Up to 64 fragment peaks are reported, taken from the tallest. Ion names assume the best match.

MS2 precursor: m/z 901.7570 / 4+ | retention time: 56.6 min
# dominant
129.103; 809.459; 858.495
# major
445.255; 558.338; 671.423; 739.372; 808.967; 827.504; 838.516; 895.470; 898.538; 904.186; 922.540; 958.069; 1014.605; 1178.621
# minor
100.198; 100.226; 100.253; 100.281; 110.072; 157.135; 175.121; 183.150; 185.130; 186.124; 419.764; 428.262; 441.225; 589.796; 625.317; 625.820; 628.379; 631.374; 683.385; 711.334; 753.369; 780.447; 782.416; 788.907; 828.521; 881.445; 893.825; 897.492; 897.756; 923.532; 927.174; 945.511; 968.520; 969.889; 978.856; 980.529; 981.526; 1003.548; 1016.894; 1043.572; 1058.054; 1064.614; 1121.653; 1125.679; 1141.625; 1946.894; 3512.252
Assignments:
  175.121 y1 +R
  445.255 y5
  558.338 y6 +L
  671.423 y7 +I
  827.504 y9 +GV
  1125.679 y13
  808.967 y18(2+)
  858.495 y19(2+) +V
  922.540 y20(2+) +K
  958.069 y21(2+) +A
  1014.605 y22(2+) +L
  1121.653 y24(2+) +DV
  185.130 b2 +AL
  683.385 b6
  780.447 b7 +P
  895.470 b8 +D
  589.796 b11(2+) +PAD
  625.317 b12(2+) +A
  739.372 b14(2+) +LD
  788.907 b15(2+) +V
  945.511 b29(3+)
  157.135 a2
  897.492 precursor-NH3(4+)
  625.820 b12(2+)+i
Shortlist:
1. ALEVNRPDPADALDVLAKVGGLEIGGLAGVILGAAAR plus a sodium ion in place of a proton (+21.982 Da), site not determined	90%

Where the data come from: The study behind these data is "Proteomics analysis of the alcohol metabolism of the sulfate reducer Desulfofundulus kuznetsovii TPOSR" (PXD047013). Sample source (organism): Desulfofundulus sp. TPOSR. The sample: strain: TPOSR (DSM 110707); genome: GCF_011393055.1; material: cells; treatment: lactate (20 mM) as electron donor; time: mid-exponential phase. Protein cleavage by trypsin. Instrument used: Orbitrap Exploris 480. Fragmentation used: HCD.